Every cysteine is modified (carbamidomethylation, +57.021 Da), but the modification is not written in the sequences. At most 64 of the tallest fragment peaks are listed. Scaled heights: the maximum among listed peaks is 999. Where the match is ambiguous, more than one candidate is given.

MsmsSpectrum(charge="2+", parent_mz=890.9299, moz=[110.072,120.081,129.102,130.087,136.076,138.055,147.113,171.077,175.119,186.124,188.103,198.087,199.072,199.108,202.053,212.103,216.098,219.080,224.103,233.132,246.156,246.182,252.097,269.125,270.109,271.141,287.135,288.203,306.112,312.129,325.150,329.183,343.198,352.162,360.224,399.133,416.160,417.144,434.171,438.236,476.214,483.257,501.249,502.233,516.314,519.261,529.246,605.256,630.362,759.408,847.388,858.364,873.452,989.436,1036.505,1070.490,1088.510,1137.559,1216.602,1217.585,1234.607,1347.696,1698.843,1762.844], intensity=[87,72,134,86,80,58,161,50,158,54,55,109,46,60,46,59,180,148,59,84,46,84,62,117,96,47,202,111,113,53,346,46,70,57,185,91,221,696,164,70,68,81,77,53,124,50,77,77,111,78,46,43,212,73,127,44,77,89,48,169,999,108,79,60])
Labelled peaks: [(129.102, "y1-H2O"), (130.087, "y1-NH3"), (136.076, "Imm-Y"), (147.113, "y1"), (188.103, "a2"), (198.087, "b2-H2O"), (199.072, "b2-NH3"), (199.108, "internal PT"), (216.098, "b2"), (219.080, "internal AM[Oxidation]"), (246.182, "y2"), (269.125, "b3-H2O"), (270.109, "b3-NH3"), (271.141, "internal NGV"), (287.135, "b3"), (306.112, "internal SAM[Oxidation]"), (343.198, "y3-NH3"), (360.224, "y3"), (416.160, "b4-H2O"), (417.144, "b4-NH3"), (434.171, "b4"), (476.214, "internal PTYN"), (483.257, "b5-CH4SO"), (516.314, "y5"), (529.246, "b5-H2O"), (605.256, "internal PTYNE"), (630.362, "y6"), (873.452, "y8"), (1036.505, "y9"), (1137.559, "y10"), (1216.602, "y11-H2O"), (1217.585, "y11-NH3"), (1234.607, "y11"), (1347.696, "y12")]
Suggested sequence: QSAM[Oxidation]LPTYNENGVNVK
Posterior probability: 99%
PTMs: oxidation on M4 | Calculated mass: 1779.8461 Da | Precursor mass error: -0.5 ppm | Matched intensity: 70% | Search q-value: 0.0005 | Precursor neutral mass: 1779.845 Da | Order not fixed by the main ion series: Q1-S2, N9-E10, G12-V13

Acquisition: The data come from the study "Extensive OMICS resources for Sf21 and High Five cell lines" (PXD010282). Species in the dataset: Spodoptera frugiperda and Trichoplusia ni. Conditions of this sample: strain: Sf21; material: cells; extract: tryptic peptides, high pH reversed-phase prefractionated; method: MaxQuant Andromeda peak list, HCD FTMS. The proteins had been digested by trypsin. Peaks come from MaxQuant's processed lists, in which most multiply charged fragments are given as 1+.